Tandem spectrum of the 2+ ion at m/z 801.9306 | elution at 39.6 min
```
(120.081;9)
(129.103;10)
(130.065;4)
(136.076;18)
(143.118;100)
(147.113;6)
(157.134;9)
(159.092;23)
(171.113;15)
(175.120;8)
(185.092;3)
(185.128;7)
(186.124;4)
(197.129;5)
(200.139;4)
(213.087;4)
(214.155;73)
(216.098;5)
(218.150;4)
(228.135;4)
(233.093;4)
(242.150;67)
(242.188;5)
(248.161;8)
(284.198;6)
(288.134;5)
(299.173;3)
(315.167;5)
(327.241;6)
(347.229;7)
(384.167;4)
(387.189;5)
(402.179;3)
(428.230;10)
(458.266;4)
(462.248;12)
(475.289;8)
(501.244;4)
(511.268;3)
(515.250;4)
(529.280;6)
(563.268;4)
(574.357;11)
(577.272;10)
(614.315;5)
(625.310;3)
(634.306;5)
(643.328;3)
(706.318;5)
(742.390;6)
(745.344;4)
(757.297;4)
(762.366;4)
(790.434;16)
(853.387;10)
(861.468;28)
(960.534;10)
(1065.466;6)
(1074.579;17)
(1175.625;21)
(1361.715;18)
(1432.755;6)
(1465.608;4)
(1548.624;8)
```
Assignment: (cam)-LAWTNVASEVQVTK (0.85); or something else (0.15)
Modifications: carbamidomethylation on the N-terminus; Formula: C71H115N19O23; Calculated mass: 1601.8413 Da; Precursor error: +3.3 ppm; Matched intensity: 74%; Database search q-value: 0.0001; Neutral mass: 1601.847 Da
Explained peaks:
129.10	y1-H2O
143.12	a1
147.11	y1
159.09	W immonium
171.11	b1
200.14	VQ-CO internal
214.16	a2
216.10	TN internal
228.14	VQ internal
242.15	b2
248.16	y2
288.13	WT internal
315.17	TNV internal
347.23	y3
384.17	WTN-H2O internal
387.19	VASE internal
402.18	WTN internal
428.23	b3
458.27	y4-NH3
475.29	y4
501.24	WTNV internal
511.27	b4-H2O
529.28	b4
574.36	y5
625.31	b5-H2O
643.33	b5
742.39	b6
790.43	y7
861.47	y8
960.53	y9
1074.58	y10
1175.63	y11
1361.72	y12
1432.76	y13

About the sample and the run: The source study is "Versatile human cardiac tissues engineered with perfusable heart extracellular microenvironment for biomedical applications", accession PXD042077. Biological source: Sus scrofa domesticus. Porcine hearts decellularized and processed to ECM hydrogel; bottom-up proteomics digestion; LC-MS/MS on Q Exactive HF. The sample: material: decellularized heart extracellular matrix hydrogel. The peptides come from proteins digested with trypsin. The instrument in this experiment was Q Exactive HF; ions were fragmented by HCD.